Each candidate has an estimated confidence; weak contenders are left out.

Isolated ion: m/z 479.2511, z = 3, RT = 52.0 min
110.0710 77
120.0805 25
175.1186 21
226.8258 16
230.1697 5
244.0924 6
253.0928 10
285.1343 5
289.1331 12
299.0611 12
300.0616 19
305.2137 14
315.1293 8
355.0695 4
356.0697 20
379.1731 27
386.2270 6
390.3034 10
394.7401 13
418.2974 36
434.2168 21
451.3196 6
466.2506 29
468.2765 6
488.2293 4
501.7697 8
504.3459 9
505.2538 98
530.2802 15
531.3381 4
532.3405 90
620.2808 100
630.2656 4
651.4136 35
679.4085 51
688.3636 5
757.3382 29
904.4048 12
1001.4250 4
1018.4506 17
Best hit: (+304.21)-INFHDAGAMR, probability 99%
PTMs: a TMTpro tag on the N-terminus
Calculated monoisotopic mass: 1434.7363 Da
Error: -3.3 ppm
Intensity explained: 87%
Bond coverage: 8 of 9
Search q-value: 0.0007
Stretches of unproven order: A8-M9
Peaks accounted for: H immonium = 110.0710, F immonium = 120.0805, y1+ = 175.1186, internal DAG = 244.0924, internal HD = 253.0928, internal FH = 285.1343, y2-NH3+ = 289.1331, intact tag = 305.2137, internal DAGA = 315.1293, y7++ = 379.1731, a1+ = 390.3034, b1+ = 418.2974, y4+ = 434.2168, b5++ = 466.2506, y5-NH3+ = 488.2293, b6++ = 501.7697, a2+ = 504.3459, y5+ = 505.2538, b7++ = 530.2802, b2+ = 532.3405, y6+ = 620.2808, a3+ = 651.4136, b3+ = 679.4085, y7+ = 757.3382, y8+ = 904.4048, y9-NH3+ = 1001.4250, y9+ = 1018.4506

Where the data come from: Peptides were produced with trypsin as the protease. Measurements were performed with Orbitrap Fusion Lumos as the instrument.